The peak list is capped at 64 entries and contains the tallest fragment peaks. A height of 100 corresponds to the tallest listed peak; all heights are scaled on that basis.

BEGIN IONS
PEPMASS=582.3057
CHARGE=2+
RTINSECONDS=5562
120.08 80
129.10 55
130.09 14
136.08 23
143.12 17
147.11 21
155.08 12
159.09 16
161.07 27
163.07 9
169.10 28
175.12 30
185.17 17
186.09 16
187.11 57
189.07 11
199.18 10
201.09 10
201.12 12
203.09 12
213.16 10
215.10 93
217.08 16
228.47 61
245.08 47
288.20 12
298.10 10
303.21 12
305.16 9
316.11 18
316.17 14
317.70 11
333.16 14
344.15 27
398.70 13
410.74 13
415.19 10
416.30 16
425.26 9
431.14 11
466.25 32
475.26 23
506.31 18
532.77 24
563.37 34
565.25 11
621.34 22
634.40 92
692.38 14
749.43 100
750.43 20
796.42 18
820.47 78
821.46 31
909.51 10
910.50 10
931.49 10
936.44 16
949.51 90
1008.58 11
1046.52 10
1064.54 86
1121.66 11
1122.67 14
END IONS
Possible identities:
#1 VDEADAFLRK, probability 99%
Calculated monoisotopic mass: 1162.5982 Da
Mass error: -1.2 ppm
Intensity explained: 65%
Bond coverage: 9 of 9
Specificity: one end was not made by the enzyme
Residues the ladder does not order: none
Peak identities: imm(F) at 120.08 | y1-H2O at 129.10 | y1-NH3 at 130.09 | y1 at 147.11 | a2 at 187.11 | int(EA) at 201.09 | b2 at 215.10 | int(DE-CO) at 217.08 | int(DE) at 245.08 | int(DEA-H2O) at 298.10 | y2 at 303.21 | int(DEA) at 316.11 | y5++ at 317.70 | b3 at 344.15 | y7++ at 410.74 | b4 at 415.19 | y3 at 416.30 | int(DEAD) at 431.14 | y8-H2O++ at 466.25 | y8++ at 475.26 | y9++ at 532.77 | y4 at 563.37 | y5 at 634.40 | y6 at 749.43 | y7 at 820.47 | y8-H2O at 931.49 | y8 at 949.51 | y9-H2O at 1046.52 | y9 at 1064.54

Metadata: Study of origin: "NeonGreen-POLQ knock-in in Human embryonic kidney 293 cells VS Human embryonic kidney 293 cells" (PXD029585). The sample comes from Homo sapiens. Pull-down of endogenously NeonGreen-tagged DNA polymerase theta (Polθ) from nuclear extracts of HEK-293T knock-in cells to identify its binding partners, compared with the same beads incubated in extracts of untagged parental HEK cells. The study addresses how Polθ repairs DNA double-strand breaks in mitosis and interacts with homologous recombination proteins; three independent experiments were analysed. Recorded for this sample: strain: HEK-293T; material: nuclear extract; extract: mNeonGreen-Trap immunoprecipitation. Peptides were produced with trypsin as the protease. Instrument and fragmentation method: Orbitrap Exploris 480, HCD.